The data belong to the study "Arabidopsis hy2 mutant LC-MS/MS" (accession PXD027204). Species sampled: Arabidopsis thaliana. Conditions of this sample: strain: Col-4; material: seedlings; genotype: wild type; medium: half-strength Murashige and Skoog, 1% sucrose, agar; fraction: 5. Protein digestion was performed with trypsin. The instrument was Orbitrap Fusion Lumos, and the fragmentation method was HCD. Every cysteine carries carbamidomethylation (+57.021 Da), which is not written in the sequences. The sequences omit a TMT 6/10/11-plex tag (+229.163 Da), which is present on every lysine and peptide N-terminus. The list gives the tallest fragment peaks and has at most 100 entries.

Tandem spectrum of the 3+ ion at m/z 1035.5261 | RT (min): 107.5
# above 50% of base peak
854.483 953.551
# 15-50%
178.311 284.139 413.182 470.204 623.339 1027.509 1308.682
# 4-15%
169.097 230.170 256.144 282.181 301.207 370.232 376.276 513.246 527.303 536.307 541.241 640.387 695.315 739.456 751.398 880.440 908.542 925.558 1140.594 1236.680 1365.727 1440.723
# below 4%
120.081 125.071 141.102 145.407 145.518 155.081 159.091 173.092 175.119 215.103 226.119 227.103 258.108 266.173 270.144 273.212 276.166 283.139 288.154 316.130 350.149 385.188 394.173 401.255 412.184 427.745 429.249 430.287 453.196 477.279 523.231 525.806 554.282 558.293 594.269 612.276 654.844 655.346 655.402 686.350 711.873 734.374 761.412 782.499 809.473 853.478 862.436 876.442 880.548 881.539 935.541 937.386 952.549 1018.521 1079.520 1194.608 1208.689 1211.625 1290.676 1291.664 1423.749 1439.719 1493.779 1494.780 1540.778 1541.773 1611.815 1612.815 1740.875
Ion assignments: immonium F (120.081) | internal PA-CO (141.102) | internal AT-H2O (155.081) | immonium W (159.091) | internal PA (169.097) | internal AT (173.092) | internal VD (215.103) | internal PE (227.103) | intact tag (230.170) | internal PW-CO (256.144) | internal EQ (258.108) | a1 (273.212) | internal PAL (282.181) | internal PW (284.139) | b1 (301.207) | internal WE (316.130) | y1 (376.276) | internal PWE (413.182) | internal PALF (429.249) | internal PWEG (470.204) | b3 (527.303) | y2 (536.307) | internal PWEGA (541.241) | internal PELVD (554.282) | internal PALFE (558.293) | internal PWEGAA (612.276) | y3 (623.339) | b4 (640.387) | y9^2 (654.844) | y9^2 13C (655.346) | internal PALFEQ (686.350) | y4-NH3 (734.374) | b5 (739.456) | y4 (751.398) | b6 (854.483) | y5-H2O (862.436) | y5 (880.440) | a7 (925.558) | b7-H2O (935.541) | b7 (953.551) | y6 (1027.509) | y7 (1140.594) | y8-NH3 (1194.608) | a9 (1208.689) | y8 (1211.625) | b9 (1236.680) | y9-H2O (1290.676) | y9-NH3 (1291.664) | y9 (1308.682) | b10 (1365.727) | y10 (1439.719) | y10 13C (1440.723) | b12 (1493.779) | b12 13C (1494.780) | y11 (1540.778) | y11 13C (1541.773) | y12 (1611.815) | y12 13C (1612.815)
Matches:
- APELVDVPWEGAATMPALFEQSCK	0.90
PTMs: only the fixed ones | Formula: C134[13C]8H220N30[15N]2O41S2 | Monoisotopic mass: 3103.5764 Da | Precursor mass error: -6.4 ppm | Intensity explained: 82% | Bond coverage: 20 of 23 | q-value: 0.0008 | Precursor neutral mass: 3103.556 Da | Stretches of unproven order: P2-E3, P8-W9, G11-A12